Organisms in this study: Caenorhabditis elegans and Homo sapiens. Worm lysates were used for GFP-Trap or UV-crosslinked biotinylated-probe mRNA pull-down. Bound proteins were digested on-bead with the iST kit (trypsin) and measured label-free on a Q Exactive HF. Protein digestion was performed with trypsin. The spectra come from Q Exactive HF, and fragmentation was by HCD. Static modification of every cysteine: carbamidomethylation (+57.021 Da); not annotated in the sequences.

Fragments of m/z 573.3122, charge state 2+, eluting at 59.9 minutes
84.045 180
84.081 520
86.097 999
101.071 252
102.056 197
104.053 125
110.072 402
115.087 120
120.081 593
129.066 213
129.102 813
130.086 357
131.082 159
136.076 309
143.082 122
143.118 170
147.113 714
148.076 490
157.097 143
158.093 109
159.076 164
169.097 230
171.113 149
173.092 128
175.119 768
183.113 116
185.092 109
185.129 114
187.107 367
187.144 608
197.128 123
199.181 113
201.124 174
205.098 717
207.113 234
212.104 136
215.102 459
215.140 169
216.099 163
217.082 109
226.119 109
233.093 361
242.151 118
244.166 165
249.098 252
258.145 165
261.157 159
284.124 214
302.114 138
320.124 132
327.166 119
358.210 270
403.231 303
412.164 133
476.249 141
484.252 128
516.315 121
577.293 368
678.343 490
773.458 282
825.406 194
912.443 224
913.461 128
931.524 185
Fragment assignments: y1 +K at 147.11; y4 +GAQ at 403.23; y5 +L at 516.32; y8 +GSL at 773.46; y10 +SA at 931.52; b2 +VD at 215.10; y1-H2O at 129.10; y1-NH3 at 130.09; y2-NH3 at 258.15; b3-H2O at 284.12; a2 at 187.11; SAG internal at 216.10; LGA internal at 242.15; Q-NH3 immonium at 84.05; K-NH3 immonium at 84.08; L/I immonium at 86.10; Q immonium at 101.07
Top hit: VDSAGSLLGAQK
Conf.: 0.90
Elemental formula: C48H84N14O18
Monoisotopic mass: 1144.6088 Da
Mass error: +0.9 ppm
Backbone bonds with an ion: 5 of 11
Organism: Caenorhabditis elegans
Precursor neutral mass: 1144.610 Da
Stretches of unproven order: V1-D2, S3-A4, G5-L7, G9-Q11